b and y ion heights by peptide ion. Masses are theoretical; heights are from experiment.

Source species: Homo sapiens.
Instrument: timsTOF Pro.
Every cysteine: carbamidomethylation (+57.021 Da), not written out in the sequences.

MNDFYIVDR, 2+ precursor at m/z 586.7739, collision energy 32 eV
361.118=531 = b3
389.214=587 = y3
502.298=745 = y4
665.362=904 = y5
784.333=365 = b6
812.430=999 = y6
927.457=745 = y7
1041.500=650 = y8

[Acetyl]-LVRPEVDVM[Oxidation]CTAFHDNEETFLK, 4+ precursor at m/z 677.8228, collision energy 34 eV
260.197=526 = y2
508.313=406 = y4
508.324=401 = b4
566.767=450 = y9++
629.302=999 = b10++
637.356=674 = y5
640.301=277 = y10++
675.820=633 = y11++
679.826=566 = b11++
726.344=892 = y12++
766.398=303 = y6
880.441=343 = y7
995.468=584 = y8
1132.527=170 = y9

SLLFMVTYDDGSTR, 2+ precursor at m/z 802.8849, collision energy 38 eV
314.207=392 = b3
363.199=334 = y3
420.220=669 = y4
461.276=239 = b4
535.247=318 = y5
592.316=735 = b5
650.274=326 = y6
813.337=392 = y7
914.385=999 = y8
1013.453=561 = y9
1144.494=520 = y10
1291.562=202 = y11
1404.646=198 = y12

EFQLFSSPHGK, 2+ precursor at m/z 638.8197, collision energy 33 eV
277.118=703 = b2
405.177=455 = b3
438.246=821 = y4
518.261=426 = b4
525.278=561 = y5
612.310=662 = y6
759.378=360 = y7
872.462=999 = y8
1000.521=360 = y9

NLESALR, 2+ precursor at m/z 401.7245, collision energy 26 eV
228.134=421 = b2
288.203=482 = y2
357.177=421 = b3
359.240=309 = y3
446.272=735 = y4
575.315=999 = y5
688.399=385 = y6

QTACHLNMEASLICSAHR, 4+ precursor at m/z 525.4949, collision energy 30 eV
230.114=773 = b2
383.215=608 = y3
470.247=269 = y4
472.243=521 = y8++
598.240=400 = b5
630.278=782 = y5
711.324=643 = b6
743.362=999 = y6
825.367=573 = b7
943.478=947 = y8
1014.515=660 = y9
1143.557=269 = y10

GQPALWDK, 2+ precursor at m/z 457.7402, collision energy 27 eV
262.140=698 = y2
448.219=848 = y3
561.303=320 = y4
632.340=999 = y5
729.393=534 = y6

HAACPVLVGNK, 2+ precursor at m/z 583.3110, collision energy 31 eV
417.246=679 = y4
636.292=999 = b6
726.451=184 = y7
749.376=639 = b7
886.482=416 = y8
957.519=576 = y9
1028.556=671 = y10

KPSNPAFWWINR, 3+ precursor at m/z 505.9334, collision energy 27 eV
427.230=999 = b4
524.283=485 = b5
588.325=809 = y4
595.320=856 = b6
742.388=371 = b7
774.405=970 = y5
921.473=790 = y6
928.468=704 = b8

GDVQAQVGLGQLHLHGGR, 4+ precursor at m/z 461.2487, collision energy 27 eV
289.162=540 = y3
338.686=567 = y6++
426.221=999 = y4
471.220=463 = b5
487.768=428 = y9++
539.305=477 = y5
572.820=508 = y11++
599.278=189 = b6
622.355=414 = y12++
676.364=270 = y6
721.902=400 = y14++
755.368=301 = b8
789.448=572 = y7
974.528=454 = y9
1087.612=203 = y10

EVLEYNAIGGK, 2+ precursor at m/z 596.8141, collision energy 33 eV
261.156=359 = y3
374.240=584 = y4
445.277=238 = y5
559.320=242 = y6
722.383=203 = y7
748.351=138 = b6
851.426=999 = y8
964.510=467 = y9

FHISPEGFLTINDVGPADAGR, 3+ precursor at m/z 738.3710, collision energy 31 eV
303.178=889 = y3
514.764=506 = b9++
565.287=352 = b10++
586.294=357 = y6
643.316=999 = y7
678.851=559 = b12++
736.364=458 = b13++
742.384=251 = y8
768.367=290 = b7
785.899=550 = b14++
857.411=334 = y9
864.931=431 = y17++
915.436=233 = b8
971.454=339 = y10
1028.520=224 = b9
1084.538=242 = y11
1129.568=682 = b10
1185.586=295 = y12
1242.652=106 = b11
1627.812=374 = b15

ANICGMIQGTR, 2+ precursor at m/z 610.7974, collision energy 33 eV
333.188=311 = y3
459.202=280 = b4
461.247=465 = y4
516.224=334 = b5
574.331=342 = y5
705.371=500 = y6
762.393=672 = y7
922.423=999 = y8
1035.507=238 = y9

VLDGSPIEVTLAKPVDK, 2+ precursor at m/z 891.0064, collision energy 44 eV
458.261=748 = y4
472.240=508 = b5
657.393=999 = y6
811.420=520 = b8
871.525=421 = y8
970.593=315 = y9
1099.636=456 = y10
1124.620=391 = b11
1309.773=461 = y12